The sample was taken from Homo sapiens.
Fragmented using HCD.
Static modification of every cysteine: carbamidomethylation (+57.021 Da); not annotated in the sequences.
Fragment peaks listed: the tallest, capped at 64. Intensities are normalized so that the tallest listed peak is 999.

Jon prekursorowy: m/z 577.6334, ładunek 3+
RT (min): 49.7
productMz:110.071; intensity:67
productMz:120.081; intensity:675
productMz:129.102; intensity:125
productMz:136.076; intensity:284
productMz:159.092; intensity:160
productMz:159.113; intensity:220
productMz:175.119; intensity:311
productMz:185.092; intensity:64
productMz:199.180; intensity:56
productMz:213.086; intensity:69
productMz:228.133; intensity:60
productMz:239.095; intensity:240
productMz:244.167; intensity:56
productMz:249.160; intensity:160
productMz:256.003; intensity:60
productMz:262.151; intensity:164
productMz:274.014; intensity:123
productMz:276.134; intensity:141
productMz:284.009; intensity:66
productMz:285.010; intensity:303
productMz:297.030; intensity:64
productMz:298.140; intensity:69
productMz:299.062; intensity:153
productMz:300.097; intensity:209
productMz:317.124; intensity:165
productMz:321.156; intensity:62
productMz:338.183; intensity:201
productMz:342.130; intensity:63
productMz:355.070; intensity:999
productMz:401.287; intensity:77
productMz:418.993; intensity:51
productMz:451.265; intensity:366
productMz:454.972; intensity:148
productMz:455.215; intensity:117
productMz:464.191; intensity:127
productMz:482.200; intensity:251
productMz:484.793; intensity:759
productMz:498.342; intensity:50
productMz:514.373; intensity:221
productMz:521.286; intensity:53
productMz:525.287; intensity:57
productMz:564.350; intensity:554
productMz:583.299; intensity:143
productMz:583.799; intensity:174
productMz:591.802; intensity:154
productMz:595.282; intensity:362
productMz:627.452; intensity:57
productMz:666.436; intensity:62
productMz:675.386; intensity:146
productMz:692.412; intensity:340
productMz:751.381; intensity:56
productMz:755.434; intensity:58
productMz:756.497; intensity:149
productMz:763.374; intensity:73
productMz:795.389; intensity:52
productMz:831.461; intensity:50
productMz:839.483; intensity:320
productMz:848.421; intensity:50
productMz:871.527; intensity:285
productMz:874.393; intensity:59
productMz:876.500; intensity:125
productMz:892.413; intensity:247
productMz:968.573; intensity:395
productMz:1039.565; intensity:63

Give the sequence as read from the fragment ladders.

Precursor m/z 577.6334 at 3+ works out to 1729.878 Da neutral mass.

Here is the y series, read from the C-terminus and starting from water plus a proton (19.018):
y1 175.119: +156.101 = R
y2 338.183: +163.064 = Y
y3 451.265: +113.082 = L/I
y4 564.350: +113.085 = L/I
y5 692.412: +128.062 = Q
y6 839.483: +147.071 = F
y8 1039.565: +200.082 = tentatively A + E, order unknown
Interval from the last y ion to the full peptide (MH+): 691.32 = a gap, left open

For the b series, read from the N-terminus and start from a proton (1.007):
b? 482.200: +481.193 = a gap, left open
b? 595.282: +113.082 = L/I
b? 763.374: +168.092 = tentatively A + P, order unknown
b? 892.413: +129.039 = E

Across the two ladders, b 595.282 to the complement of y 1039.565: 97.05 = P
Across the two ladders, b 763.374 to the complement of y 1039.565: 71.05 = A

Putting the steps together: <gap 481.193>LPAEFQLLYR. This is not a full sequence. L is written for L/I.

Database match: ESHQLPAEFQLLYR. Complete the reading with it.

ESHQ weighs 481.192, for the gap of 481.193.
Peptide mass: 1729.879 Da (calculated).

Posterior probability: 0.99
Peak identities: {"immonium H": 110.071, "immonium F": 120.081, "immonium Y": 136.076, "y1": 175.119, "b5++": 298.140, "y2-NH3": 321.156, "y2": 338.183, "y3": 451.265, "b4-H2O": 464.191, "b4": 482.200, "y4": 564.350, "b5": 595.282, "y5-NH3": 675.386, "y5": 692.412, "b7": 763.374, "y6": 839.483, "b8-H2O": 874.393, "b8": 892.413, "y8": 1039.565}